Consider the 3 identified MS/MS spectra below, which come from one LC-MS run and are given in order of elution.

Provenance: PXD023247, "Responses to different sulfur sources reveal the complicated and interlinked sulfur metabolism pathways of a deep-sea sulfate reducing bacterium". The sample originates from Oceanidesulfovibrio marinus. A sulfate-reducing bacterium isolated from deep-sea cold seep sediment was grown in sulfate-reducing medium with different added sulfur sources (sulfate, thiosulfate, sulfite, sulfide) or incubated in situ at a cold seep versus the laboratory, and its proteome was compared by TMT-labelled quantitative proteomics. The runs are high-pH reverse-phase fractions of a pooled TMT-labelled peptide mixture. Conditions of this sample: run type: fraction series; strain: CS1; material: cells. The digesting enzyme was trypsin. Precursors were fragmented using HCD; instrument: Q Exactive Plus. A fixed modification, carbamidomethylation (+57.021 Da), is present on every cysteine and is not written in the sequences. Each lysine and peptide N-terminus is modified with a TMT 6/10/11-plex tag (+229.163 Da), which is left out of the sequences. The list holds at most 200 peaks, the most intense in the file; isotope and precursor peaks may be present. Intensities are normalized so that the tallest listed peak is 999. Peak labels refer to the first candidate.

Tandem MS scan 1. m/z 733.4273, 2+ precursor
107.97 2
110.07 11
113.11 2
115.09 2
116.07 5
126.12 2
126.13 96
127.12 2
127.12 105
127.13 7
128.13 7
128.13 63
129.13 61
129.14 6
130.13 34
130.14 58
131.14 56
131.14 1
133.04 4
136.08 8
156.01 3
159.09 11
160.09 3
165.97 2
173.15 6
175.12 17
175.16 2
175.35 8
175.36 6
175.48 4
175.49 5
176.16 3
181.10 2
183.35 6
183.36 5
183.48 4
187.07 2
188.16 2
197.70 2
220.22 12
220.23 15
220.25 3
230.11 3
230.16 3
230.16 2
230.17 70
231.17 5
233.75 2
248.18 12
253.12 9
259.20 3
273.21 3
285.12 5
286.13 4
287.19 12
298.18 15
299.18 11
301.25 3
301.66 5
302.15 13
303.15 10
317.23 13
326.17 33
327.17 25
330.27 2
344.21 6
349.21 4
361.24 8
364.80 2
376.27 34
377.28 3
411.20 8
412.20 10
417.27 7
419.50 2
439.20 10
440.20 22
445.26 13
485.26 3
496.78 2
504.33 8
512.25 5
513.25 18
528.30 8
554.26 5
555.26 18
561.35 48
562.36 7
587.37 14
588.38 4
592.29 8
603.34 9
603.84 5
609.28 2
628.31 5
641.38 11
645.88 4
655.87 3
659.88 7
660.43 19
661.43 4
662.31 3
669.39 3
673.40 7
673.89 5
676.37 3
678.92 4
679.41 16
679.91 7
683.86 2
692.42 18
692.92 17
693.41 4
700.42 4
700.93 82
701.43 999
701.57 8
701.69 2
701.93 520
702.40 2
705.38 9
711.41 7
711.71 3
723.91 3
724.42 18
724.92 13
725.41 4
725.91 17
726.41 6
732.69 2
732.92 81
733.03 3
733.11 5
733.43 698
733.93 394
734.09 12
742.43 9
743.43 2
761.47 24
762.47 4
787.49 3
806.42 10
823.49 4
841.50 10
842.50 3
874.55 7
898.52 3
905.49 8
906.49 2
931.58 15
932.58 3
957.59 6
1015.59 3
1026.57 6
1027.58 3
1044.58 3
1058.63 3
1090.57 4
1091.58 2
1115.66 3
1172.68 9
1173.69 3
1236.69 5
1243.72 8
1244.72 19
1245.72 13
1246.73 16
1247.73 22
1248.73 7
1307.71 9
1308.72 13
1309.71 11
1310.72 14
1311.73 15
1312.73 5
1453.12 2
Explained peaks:
376.27 y1+
504.33 y2+
561.35 y3+
660.43 y4+
761.47 y5+
874.55 y6+
287.19 b1+
344.21 b2+
445.26 b3+
592.29 b4+
705.38 b5+
806.42 b6+
905.49 b7+
1090.57 b9+
957.59 y7-CH4SO+
1058.63 y8-CH4SO+
1115.66 y9-CH4SO+
528.30 b4-CH4SO+
641.38 b5-CH4SO+
742.43 b6-CH4SO+
841.50 b7-CH4SO+
1026.57 b9-CH4SO+
259.20 a1+
417.27 a3+
701.43 parent-CH4SO++
724.42 parent-H2O++
733.43 parent++
230.17 whole tag
126.12 reporter ion
126.13 reporter ion
127.12 reporter ion
127.12 reporter ion
127.13 reporter ion
128.13 reporter ion
128.13 reporter ion
129.13 reporter ion
129.14 reporter ion
130.13 reporter ion
130.14 reporter ion
131.14 reporter ion
131.14 reporter ion
231.17 whole tag M+1
377.28 y1+ M+1
562.36 y3+ M+1
661.43 y4+ M+1
701.93 parent-CH4SO++ M+1
724.92 parent-H2O++ M+1
733.93 parent++ M+1
743.43 b6-CH4SO+ M+1
762.47 y5+ M+1
842.50 b7-CH4SO+ M+1
906.49 b7+ M+1
1027.58 b9-CH4SO+ M+1
Candidate: GGTM[+15.9949]ITVGQK
P(correct): 90%

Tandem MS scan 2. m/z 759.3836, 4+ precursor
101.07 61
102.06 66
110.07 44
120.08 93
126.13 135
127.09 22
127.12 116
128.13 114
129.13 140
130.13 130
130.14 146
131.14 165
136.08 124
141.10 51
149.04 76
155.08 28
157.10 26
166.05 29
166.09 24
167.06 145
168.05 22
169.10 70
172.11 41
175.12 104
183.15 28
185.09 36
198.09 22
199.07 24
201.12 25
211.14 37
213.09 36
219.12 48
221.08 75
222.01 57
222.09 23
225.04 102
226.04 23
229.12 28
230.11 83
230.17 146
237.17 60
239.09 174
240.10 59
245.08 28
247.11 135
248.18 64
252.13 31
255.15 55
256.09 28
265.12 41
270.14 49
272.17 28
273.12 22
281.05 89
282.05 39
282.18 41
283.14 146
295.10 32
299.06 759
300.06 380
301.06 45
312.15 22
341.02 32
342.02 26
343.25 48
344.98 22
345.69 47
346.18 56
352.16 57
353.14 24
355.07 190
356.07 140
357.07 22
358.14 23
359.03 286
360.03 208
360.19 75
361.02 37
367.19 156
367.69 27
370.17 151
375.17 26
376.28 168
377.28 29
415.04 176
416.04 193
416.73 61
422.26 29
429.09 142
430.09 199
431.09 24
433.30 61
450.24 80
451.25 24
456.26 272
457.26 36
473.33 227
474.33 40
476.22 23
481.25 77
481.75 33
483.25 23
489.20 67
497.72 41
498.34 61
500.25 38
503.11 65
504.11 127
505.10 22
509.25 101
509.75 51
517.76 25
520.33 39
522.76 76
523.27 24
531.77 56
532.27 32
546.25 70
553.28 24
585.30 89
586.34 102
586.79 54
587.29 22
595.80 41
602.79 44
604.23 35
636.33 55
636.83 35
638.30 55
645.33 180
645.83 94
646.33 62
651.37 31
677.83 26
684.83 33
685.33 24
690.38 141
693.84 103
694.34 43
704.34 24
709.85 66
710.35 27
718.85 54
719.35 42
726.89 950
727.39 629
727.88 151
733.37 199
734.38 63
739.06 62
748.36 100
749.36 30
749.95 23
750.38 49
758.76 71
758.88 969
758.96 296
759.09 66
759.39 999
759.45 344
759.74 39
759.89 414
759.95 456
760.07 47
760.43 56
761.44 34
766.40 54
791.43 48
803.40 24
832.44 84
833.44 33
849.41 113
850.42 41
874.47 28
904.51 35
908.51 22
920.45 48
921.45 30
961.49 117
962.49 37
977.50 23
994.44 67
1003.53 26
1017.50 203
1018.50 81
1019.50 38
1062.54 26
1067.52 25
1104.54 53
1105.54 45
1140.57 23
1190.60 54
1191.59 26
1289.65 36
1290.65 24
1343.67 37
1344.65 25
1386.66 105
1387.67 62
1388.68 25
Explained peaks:
175.12 y1+
272.17 y2+
456.26 y4+
585.30 y5+
748.36 y6+
849.41 y7+
920.45 y8+
1017.50 y9+
509.25 y9++
1104.54 y10+
1386.66 y13+
693.84 y13++
750.38 y14++
343.25 b1+
586.34 b4+
733.37 b5+
832.44 b6+
961.49 b7+
1062.54 b8+
1190.60 b9+
1289.65 b10+
255.15 y2-NH3+
500.25 y9-H2O++
684.83 y13-H2O++
252.13 int(PAT-H2O)
270.14 int(PAT)
273.12 int(GQS)
283.14 int(PGQ)
346.18 int(VM[+15.9949]V)
360.19 int(M[+15.9949]VL)
370.17 int(PGQS)
375.17 int(QVM[+15.9949])
476.22 int(TQVM[+15.9949])
101.07 imm. Q
102.06 imm. E
136.08 imm. Y
230.17 whole tag
126.13 reporter ion
127.12 reporter ion
128.13 reporter ion
129.13 reporter ion
130.13 reporter ion
130.14 reporter ion
131.14 reporter ion
457.26 y4+ M+1
509.75 y9++ M+1
685.33 y13-H2O++ M+1
694.34 y13++ M+1
734.38 b5+ M+1
749.36 y6+ M+1
833.44 b6+ M+1
921.45 y8+ M+1
962.49 b7+ M+1
1018.50 y9+ M+1
1019.50 y9+ M+2
1105.54 y10+ M+1
1290.65 b10+ M+1
1387.67 y13+ M+1
1388.68 y13+ M+2
Candidate: IAGDM[+15.9949]VETQVM[+15.9949]VLPGQSPATYEPSPR
P(correct): 99%

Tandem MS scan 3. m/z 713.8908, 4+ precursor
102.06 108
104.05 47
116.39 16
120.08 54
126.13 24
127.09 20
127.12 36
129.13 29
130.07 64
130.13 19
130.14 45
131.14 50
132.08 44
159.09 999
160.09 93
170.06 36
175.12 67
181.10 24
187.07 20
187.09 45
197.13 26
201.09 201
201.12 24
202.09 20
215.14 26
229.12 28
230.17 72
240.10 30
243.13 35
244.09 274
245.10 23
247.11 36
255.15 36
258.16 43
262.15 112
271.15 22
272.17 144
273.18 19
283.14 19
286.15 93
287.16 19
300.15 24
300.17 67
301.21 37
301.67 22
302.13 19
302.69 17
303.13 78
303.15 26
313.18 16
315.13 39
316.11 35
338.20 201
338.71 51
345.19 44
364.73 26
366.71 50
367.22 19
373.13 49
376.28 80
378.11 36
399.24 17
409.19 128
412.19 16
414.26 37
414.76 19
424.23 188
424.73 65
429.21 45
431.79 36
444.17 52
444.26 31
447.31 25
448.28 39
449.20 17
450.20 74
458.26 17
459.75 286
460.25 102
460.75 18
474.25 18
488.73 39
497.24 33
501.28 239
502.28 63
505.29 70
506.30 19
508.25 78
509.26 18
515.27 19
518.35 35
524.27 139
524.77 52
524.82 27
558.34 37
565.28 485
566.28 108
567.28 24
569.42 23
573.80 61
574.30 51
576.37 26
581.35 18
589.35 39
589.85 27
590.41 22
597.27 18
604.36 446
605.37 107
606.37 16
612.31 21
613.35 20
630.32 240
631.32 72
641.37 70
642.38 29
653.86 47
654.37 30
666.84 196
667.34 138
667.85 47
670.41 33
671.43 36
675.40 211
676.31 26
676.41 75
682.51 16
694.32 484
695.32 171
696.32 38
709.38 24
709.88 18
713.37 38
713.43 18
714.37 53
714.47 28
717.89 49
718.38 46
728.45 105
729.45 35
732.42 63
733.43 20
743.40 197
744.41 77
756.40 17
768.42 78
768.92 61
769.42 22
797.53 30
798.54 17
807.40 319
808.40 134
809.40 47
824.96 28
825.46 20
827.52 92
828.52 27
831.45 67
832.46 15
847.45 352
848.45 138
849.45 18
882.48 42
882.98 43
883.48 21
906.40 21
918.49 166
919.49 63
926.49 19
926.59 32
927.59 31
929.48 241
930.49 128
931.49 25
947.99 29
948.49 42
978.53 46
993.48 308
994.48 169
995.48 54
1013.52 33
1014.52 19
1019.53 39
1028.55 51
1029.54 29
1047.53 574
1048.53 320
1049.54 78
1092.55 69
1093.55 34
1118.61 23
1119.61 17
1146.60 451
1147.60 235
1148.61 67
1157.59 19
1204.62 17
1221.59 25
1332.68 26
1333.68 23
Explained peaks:
376.28 y1+
431.79 y3++
524.82 y5++
589.35 y6++
653.86 y7++
717.89 y8++
768.42 y9++
824.96 y10++
882.48 y11++
947.99 y12++
1013.52 y13++
558.34 b4+
671.43 b5+
728.45 b6+
827.52 b7+
1204.62 b10+
709.38 parent-H2O++++
102.06 imm. E
104.05 imm. M
230.17 whole tag
126.13 reporter ion
127.12 reporter ion
129.13 reporter ion
130.13 reporter ion
130.14 reporter ion
131.14 reporter ion
589.85 y6++ M+1
654.37 y7++ M+1
729.45 b6+ M+1
768.92 y9++ M+1
769.42 y9++ M+2
825.46 y10++ M+1
828.52 b7+ M+1
882.98 y11++ M+1
883.48 y11++ M+2
948.49 y12++ M+1
Candidate: VTGAIGVMMDLTQEEADKEK
P(correct): 90%
Probably mixed in: AFGVAGDAEVWLEGVM[+15.9949]SR [z=3] - y1+ 175.12, y2+ 262.15, y3+ 409.19, b2+ 448.28, b3+ 505.29, y4+ 508.25, y5+ 565.28, b4+ 604.36, b5+ 675.40, y6+ 694.32, b6+ 732.42, y7+ 807.40, b7+ 847.45, b8+ 918.49, y8+ 993.48, b9+ 1047.53, y9+ 1092.55, b10+ 1146.60, y10+ 1221.59, b11+ 1332.68